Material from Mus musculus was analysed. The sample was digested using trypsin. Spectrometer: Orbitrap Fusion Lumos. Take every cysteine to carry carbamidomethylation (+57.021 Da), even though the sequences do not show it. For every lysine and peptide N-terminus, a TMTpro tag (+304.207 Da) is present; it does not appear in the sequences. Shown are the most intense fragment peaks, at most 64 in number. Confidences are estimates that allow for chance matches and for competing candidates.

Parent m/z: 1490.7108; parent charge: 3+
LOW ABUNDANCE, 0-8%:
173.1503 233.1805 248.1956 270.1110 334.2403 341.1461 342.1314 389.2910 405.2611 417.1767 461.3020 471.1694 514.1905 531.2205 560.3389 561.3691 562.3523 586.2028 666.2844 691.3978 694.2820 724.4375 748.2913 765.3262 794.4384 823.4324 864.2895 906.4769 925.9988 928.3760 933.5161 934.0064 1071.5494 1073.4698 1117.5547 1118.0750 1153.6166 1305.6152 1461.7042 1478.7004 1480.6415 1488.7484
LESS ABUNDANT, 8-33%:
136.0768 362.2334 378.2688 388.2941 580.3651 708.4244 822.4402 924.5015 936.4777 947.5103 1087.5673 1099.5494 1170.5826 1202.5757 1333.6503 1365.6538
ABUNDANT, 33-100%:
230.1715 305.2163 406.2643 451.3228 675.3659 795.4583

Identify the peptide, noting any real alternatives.
1. TPGDFNYAYQKPENAAGSPDEEDYDYESQEK (prob. 0.99)

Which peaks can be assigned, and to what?
y_1 (451.3228); y_2 (580.3651); y_3 (708.4244); y_4 (795.4583); y_5 (924.5015); y_6 (1087.5673); y_8 (1365.6538); b_1 (406.2643); b_3 (560.3389); b_4 (675.3659); b_5 (822.4402); b_6 (936.4777); b_7 (1099.5494); b_8 (1170.5826); b_9 (1333.6503); b_10 (1461.7042); b_11 2+ (947.5103); y_2-H2O (562.3523); y_3-NH3 (691.3978); a_1 (378.2688); a_5 (794.4384); a_7 (1071.5494); int. PGD (270.1110); int. PEN (341.1461); int. PDE (342.1314); int. PGDF (417.1767); int. PGDFN (531.2205); int. QK (561.3691); int. PDEED (586.2028); int. PGDFNY (694.2820); int. YQK (724.4375); immonium Y (136.0768); intact tag (305.2163)

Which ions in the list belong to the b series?
b1, b3, b4, b5, b6, b7, b8, b9, b10 and b11.

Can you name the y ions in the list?
y1, y2, y3, y4, y5, y6 and y8.